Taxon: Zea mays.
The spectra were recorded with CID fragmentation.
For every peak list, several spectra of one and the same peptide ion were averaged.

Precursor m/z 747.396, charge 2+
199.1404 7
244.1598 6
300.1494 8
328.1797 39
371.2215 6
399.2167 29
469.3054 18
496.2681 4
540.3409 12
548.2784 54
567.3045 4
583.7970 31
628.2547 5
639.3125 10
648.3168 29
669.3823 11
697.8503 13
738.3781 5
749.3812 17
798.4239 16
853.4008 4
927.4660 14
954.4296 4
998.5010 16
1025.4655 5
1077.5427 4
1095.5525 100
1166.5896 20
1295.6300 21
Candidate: VVEAPAEEEAPKPK (0.99)
Modified residues: none
Matched intensity: 95%
Bond coverage: 11 of 13
Order not fixed by the main ion series: P11-K12, P13-K14
Peaks accounted for: b2 199.1404, y2 244.1598, int(VEA) 300.1494, b3 328.1797, a4 371.2215, b4 399.2167, y4 469.3054, b5 496.2681, y5 540.3409, y10^2+ 548.2784, b6 567.3045, y11^2+ 583.7970, y12-H2O^2+ 639.3125, y12^2+ 648.3168, y6 669.3823, y13^2+ 697.8503, precursor-H2O^2+ 738.3781, y7 798.4239, y8 927.4660, b9 954.4296, y9 998.5010, b10 1025.4655, y10-H2O 1077.5427, y10 1095.5525, y11 1166.5896, y12 1295.6300